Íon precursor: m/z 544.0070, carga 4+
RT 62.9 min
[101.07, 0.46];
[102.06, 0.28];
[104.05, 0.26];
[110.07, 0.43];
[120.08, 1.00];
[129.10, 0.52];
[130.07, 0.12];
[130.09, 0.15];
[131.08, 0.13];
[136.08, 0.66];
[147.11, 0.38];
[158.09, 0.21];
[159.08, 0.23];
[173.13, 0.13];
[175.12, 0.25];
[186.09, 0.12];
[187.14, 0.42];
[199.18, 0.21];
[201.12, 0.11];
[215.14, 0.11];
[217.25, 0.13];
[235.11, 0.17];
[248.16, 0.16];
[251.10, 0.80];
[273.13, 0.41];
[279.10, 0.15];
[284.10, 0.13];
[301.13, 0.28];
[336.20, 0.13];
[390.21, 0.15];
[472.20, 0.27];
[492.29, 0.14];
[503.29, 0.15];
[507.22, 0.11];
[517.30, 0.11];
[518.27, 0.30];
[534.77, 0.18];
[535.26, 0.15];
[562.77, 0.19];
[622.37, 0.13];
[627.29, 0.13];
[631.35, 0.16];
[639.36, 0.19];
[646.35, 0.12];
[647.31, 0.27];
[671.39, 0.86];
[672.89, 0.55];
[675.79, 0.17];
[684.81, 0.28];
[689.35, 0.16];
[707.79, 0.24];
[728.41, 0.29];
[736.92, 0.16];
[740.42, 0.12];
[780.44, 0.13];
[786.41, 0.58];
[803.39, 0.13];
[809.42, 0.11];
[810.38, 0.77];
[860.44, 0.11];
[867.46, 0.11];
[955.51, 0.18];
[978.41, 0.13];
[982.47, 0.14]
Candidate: KTVYFAEEVQC(cam)EGNSFHK, probability 65%
Fragment matches:
[101.07, 0.46] [imm Q];
[102.06, 0.28] [imm E];
[104.05, 0.26] [none];
[110.07, 0.43] [imm H];
[120.08, 1.00] [imm F];
[129.10, 0.52] [y1-H2O];
[130.07, 0.12] [none];
[130.09, 0.15] [y1-NH3];
[131.08, 0.13] [none];
[136.08, 0.66] [imm Y];
[147.11, 0.38] [y1];
[158.09, 0.21] [none];
[159.08, 0.23] [none];
[173.13, 0.13] [none];
[175.12, 0.25] [none];
[186.09, 0.12] [none];
[187.14, 0.42] [none];
[199.18, 0.21] [none];
[201.12, 0.11] [none];
[215.14, 0.11] [none];
[217.25, 0.13] [none];
[235.11, 0.17] [none];
[248.16, 0.16] [none];
[251.10, 0.80] [none];
[273.13, 0.41] [none];
[279.10, 0.15] [none];
[284.10, 0.13] [none];
[301.13, 0.28] [none];
[336.20, 0.13] [none];
[390.21, 0.15] [none];
[472.20, 0.27] [none];
[492.29, 0.14] [b4];
[503.29, 0.15] [none];
[507.22, 0.11] [none];
[517.30, 0.11] [none];
[518.27, 0.30] [y4];
[534.77, 0.18] [none];
[535.26, 0.15] [none];
[562.77, 0.19] [none];
[622.37, 0.13] [none];
[627.29, 0.13] [none];
[631.35, 0.16] [none];
[639.36, 0.19] [b5];
[646.35, 0.12] [none];
[647.31, 0.27] [none];
[671.39, 0.86] [none];
[672.89, 0.55] [none];
[675.79, 0.17] [none];
[684.81, 0.28] [none];
[689.35, 0.16] [y6];
[707.79, 0.24] [none];
[728.41, 0.29] [none];
[736.92, 0.16] [none];
[740.42, 0.12] [none];
[780.44, 0.13] [none];
[786.41, 0.58] [none];
[803.39, 0.13] [none];
[809.42, 0.11] [none];
[810.38, 0.77] [none];
[860.44, 0.11] [none];
[867.46, 0.11] [none];
[955.51, 0.18] [none];
[978.41, 0.13] [y8];
[982.47, 0.14] [none]

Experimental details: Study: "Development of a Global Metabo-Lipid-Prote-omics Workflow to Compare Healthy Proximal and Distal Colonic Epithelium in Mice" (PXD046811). The sample originates from Mus musculus. Conditions of this sample: genotype: wild type; health: healthy. Proteins were proteolysed with trypsin. Which instrument and fragmentation? Q Exactive HF-X and HCD.